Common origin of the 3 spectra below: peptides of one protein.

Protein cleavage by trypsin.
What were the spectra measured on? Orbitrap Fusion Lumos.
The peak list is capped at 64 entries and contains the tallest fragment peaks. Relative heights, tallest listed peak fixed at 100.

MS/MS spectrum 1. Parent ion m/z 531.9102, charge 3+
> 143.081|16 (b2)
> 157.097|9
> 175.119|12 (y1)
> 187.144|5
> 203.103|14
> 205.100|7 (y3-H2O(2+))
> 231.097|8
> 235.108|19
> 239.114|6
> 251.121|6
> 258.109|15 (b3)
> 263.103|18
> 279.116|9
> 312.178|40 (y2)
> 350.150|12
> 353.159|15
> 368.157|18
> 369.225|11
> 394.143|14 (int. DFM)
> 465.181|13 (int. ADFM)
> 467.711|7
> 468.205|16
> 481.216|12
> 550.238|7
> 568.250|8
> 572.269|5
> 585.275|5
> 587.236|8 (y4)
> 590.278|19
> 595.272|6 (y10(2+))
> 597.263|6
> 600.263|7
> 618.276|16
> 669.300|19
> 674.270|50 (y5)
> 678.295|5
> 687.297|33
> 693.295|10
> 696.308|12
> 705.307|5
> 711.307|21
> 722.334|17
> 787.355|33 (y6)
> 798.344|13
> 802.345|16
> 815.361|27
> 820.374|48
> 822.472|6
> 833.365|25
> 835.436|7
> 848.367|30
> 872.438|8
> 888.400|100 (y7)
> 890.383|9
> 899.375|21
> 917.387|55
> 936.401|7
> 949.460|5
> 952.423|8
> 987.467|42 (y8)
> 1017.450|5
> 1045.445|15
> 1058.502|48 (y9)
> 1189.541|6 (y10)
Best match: AADFMAVTLSC(+57.02)DHR [0.99]

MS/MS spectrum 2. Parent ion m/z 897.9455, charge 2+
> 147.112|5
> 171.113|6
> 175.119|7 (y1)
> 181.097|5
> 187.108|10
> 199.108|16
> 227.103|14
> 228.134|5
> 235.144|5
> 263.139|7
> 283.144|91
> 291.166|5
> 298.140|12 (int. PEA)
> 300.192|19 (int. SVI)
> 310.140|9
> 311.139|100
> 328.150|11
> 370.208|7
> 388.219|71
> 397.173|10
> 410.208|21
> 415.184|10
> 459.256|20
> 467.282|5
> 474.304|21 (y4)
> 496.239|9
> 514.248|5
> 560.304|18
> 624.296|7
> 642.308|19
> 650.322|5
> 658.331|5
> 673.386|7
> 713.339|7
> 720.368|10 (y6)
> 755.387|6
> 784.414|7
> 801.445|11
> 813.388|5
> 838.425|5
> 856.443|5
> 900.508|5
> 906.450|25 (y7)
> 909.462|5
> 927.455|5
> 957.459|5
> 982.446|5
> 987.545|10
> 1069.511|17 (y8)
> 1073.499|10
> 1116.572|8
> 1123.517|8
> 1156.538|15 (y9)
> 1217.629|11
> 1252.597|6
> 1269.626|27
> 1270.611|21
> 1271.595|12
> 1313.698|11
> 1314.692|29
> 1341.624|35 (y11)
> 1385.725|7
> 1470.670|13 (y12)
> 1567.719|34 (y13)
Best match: KVPEANSYWMDSVIR [0.99]
Likely also present: FYVAPTESVQITAPGSK, 2+, precursor 897.97. Ions: y1 147.112, y3 291.166, b2 311.139, y4 388.219, b3 410.208, y5 459.256, y6 560.304, y7 673.386, y8 801.445, y9 900.508, y10 987.545, y12 1217.629, y13 1314.692, y14 1385.725

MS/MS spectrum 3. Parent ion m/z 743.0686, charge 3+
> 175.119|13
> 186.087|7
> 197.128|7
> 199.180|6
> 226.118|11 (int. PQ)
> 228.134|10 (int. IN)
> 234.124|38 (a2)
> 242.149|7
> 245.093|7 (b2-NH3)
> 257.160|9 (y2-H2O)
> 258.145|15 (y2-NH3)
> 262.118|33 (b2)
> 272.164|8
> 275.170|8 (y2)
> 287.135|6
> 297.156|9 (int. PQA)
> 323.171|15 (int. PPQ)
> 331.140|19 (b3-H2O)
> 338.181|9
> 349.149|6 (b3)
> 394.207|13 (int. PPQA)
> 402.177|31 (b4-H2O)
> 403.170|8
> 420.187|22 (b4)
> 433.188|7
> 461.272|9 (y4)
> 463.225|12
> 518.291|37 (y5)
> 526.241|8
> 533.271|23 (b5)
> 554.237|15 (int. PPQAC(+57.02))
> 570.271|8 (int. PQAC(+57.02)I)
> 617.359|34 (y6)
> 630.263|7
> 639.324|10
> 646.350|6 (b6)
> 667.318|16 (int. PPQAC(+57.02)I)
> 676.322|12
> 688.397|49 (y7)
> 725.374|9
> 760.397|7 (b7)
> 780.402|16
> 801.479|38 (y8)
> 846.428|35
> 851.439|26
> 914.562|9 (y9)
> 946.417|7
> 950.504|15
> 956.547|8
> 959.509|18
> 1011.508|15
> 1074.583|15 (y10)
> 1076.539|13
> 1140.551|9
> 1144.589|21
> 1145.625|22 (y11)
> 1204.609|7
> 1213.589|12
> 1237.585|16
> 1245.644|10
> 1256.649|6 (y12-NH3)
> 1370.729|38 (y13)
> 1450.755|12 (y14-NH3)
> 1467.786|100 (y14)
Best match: NFSAIINPPQAC(+57.02)ILAVGSVQK [0.99]
Likely also present: GALTGQLGLSEGEVR, 2+, precursor 743.90. Ions: y1 175.119, b3 242.149, y6 676.322, y8 846.428, y9 959.509, y11 1144.589, y12 1245.644

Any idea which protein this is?
Acetyltransferase component of pyruvate dehydrogenase complex (g.26865, A0A1B6FFH6, Cuerna arida).

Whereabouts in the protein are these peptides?
KVPEANSYWMDSVIR (366-380), NFSAIINPPQACILAVGSVQK (451-471), AADFMAVTLSCDHR (484-497).

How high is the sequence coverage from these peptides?
Covered: 50 of 523 residues = 10%.